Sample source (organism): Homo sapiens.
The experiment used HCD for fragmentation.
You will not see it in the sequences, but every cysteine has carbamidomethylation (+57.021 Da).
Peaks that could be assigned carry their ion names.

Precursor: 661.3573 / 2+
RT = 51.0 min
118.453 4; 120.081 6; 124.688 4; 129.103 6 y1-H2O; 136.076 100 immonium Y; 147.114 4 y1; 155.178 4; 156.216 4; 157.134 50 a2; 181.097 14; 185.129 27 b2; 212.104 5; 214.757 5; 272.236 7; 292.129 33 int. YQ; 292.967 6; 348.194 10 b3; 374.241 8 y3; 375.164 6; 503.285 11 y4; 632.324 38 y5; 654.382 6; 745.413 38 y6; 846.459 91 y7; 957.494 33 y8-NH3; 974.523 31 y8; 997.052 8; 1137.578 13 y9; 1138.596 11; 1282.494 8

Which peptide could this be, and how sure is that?
ALYQTIEENIK [very high, 99%]

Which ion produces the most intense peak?
Ion: immonium Y. m/z: 136.076. Corresponds to the immonium ion of tyrosine.

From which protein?
Integral membrane protein 2B (ITM2B, Q9Y287), residues 110 to 120.